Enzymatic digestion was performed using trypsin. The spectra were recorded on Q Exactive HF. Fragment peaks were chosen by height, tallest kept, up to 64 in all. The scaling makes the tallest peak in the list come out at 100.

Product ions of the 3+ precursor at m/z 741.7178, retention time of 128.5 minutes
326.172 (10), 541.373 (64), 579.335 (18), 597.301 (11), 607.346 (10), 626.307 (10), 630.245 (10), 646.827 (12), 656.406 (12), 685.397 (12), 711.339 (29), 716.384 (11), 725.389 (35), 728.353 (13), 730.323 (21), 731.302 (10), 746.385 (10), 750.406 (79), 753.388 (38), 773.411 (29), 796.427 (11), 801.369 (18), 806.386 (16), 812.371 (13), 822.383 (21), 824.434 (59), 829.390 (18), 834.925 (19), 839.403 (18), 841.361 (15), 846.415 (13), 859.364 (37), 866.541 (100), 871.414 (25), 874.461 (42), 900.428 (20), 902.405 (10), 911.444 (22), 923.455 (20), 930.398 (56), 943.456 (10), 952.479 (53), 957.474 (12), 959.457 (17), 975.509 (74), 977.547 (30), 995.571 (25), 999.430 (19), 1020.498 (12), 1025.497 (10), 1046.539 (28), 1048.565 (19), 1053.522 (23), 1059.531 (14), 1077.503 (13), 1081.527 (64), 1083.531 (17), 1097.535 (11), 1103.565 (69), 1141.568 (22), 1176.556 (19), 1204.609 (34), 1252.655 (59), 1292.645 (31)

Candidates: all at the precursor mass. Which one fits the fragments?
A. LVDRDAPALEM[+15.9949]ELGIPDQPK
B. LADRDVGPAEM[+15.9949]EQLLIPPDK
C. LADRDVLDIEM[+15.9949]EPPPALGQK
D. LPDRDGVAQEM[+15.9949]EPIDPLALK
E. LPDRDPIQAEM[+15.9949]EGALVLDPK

LPDRDGVAQEM[+15.9949]EPIDPLALK, candidate D. Tally of matched b and y ions: 0 for A, 1 for B, 1 for C, 10 for D and 2 for E.

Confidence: 0.99
Annotated peaks:
m/z 541.373: y_5
m/z 656.406: y_6
m/z 866.541: y_8
m/z 995.571: y_9
m/z 326.172: b_3
m/z 597.301: b_5
m/z 753.388: b_7
m/z 824.434: b_8
m/z 952.479: b_9
m/z 1081.527: b_10
m/z 1046.539: y_19-H2O^2
m/z 607.346: internal PIDPLA